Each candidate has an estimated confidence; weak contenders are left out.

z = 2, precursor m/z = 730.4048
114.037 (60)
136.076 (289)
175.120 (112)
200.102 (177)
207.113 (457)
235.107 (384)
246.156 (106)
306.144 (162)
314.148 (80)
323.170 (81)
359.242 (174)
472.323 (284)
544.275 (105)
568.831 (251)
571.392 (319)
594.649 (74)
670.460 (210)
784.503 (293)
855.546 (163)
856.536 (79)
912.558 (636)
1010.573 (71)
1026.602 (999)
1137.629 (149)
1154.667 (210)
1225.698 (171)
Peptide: AYAQNGANVVLLAR
P(correct): 0.99
Modified residues: none | Molecular formula: C64H106N20O19 | Monoisotopic mass: 1458.7943 Da | Precursor mass error: +0.5 ppm | Intensity explained: 88% | Bond coverage: 12 of 13 | Order not shown by the fragments: A1-Y2
Fragment matches: immonium Y (136.076), y1 (175.120), int. AQ (200.102), a2 (207.113), b2 (235.107), y2 (246.156), b3 (306.144), int. AQN (314.148), y3 (359.242), y4 (472.323), y5 (571.392), y6 (670.460), y7 (784.503), y8 (855.546), y9 (912.558), y10 (1026.602), y11-NH3 (1137.629), y11 (1154.667), y12 (1225.698)

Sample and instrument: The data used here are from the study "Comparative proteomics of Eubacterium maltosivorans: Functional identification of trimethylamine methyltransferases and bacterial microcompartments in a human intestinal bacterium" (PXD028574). Taxonomy: Eubacterium maltosivorans. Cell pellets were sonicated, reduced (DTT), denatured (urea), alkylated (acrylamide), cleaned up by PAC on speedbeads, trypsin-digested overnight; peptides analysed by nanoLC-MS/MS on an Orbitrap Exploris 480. Sample conditions: material: cells; medium: basal medium with 2.5 g/L peptone and 2.5 g/L yeast extract; treatment: carnitine; dose: 20 mM; time: late exponential phase. Digest: trypsin. Fragmentation was carried out by HCD, with Orbitrap Exploris 480 as the instrument.